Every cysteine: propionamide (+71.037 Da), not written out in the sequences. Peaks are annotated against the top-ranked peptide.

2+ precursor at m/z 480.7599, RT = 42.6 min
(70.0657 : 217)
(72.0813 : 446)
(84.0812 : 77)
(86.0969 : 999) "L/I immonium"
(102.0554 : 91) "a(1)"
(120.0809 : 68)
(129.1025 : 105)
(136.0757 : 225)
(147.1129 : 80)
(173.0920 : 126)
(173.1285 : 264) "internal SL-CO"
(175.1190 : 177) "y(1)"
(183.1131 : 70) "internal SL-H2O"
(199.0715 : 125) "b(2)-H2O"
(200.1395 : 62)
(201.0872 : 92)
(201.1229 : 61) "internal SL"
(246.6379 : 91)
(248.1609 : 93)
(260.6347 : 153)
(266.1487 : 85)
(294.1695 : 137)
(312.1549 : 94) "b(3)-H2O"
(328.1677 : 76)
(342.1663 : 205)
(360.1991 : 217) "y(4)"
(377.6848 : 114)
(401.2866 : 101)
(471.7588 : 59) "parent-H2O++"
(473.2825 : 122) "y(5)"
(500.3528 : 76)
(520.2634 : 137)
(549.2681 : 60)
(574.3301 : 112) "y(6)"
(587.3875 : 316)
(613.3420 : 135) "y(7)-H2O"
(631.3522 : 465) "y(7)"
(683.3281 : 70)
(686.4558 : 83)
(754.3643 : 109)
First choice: [Acetyl]-SSLGTLGGAR - 99%
Calculated mass: 959.5036 Da
Precursor error: +1.7 ppm
Cleavages seen: 5 of 9
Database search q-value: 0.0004
Protein match: Regulator of microtubule dynamics protein 3 (RMDN3, Q1JQC5)
Location: 2-11
Species: Bos taurus
Precursor neutral mass: 959.505 Da
Order not fixed by the main ion series: S1-L3, G7-A9
Probably co-isolated: RHPEYAVSVLLR (3+, m/z 480.61): 294.1695 -> b(2), 401.2866 -> y(3), 500.3528 -> y(4), 520.2634 -> b(4), 587.3875 -> y(5), 683.3281 -> b(5), 686.4558 -> y(6), 754.3643 -> b(6)

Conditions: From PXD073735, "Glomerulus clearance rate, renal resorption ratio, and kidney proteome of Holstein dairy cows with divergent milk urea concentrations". Sample organism: Bos taurus. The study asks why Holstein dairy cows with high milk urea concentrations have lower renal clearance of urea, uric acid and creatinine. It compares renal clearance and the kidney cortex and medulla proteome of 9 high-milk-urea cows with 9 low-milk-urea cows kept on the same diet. Experimental condition: strain: German Holstein; material: kidney cortex and medulla; medium: total mixed ration, 15% crude protein. Protease: trypsin. MS instrument: Q Exactive HF.